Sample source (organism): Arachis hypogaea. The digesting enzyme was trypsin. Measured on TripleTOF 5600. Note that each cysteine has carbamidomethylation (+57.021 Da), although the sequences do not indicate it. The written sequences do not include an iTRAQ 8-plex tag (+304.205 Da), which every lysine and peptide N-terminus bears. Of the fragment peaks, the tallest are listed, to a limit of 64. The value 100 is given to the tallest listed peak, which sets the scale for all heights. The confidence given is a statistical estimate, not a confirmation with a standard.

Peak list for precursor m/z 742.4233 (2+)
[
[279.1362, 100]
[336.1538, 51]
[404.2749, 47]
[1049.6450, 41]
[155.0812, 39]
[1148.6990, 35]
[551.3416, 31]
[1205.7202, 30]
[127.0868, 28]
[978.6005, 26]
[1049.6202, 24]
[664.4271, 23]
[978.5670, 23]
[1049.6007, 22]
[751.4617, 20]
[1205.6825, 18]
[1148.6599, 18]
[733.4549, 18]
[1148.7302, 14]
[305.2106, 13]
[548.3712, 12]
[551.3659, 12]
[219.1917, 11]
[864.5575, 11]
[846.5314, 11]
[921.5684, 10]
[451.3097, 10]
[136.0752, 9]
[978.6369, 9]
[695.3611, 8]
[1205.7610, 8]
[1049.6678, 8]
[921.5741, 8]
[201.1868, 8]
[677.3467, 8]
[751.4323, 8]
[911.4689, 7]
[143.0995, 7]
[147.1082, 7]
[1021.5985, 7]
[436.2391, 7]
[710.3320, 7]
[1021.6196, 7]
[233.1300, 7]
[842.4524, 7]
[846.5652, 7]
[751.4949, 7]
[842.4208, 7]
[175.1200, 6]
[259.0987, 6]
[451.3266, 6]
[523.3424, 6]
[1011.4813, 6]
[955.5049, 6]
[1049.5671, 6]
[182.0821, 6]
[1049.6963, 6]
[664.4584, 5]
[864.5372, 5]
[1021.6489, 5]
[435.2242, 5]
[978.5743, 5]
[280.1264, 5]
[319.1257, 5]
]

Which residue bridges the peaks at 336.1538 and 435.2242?
Observed difference: 99.0704. Matching residue: valine (V). Residue mass: 99.0684.

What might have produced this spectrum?
1. VFLSLGGAVGPY, probability 0.99

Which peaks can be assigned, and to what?
279.1362 [y2], 336.1538 [y3], 404.2749 [b1], 155.0812 [internal-GP], 1148.6990 [b9], 551.3416 [b2], 1205.7202 [b10], 127.0868 [internal-GP-28], 978.6005 [b7], 1049.6202 [b8], 664.4271 [b3], 751.4617 [b4], 733.4549 [b4-18], 305.2106 [whole tag], 864.5575 [b5], 846.5314 [b5-18], 921.5684 [b6], 136.0752 [Imm-Y], 182.0821 [y1], 435.2242 [y4]

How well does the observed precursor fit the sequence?
The expected m/z is 742.4267, making the error -4.6 ppm.

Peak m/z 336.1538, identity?
The ion y3 gives the peak at m/z 336.1538; it corresponds to the last 3 residues (GPY), charge 1+.

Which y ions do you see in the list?
y1, y2, y3 and y4.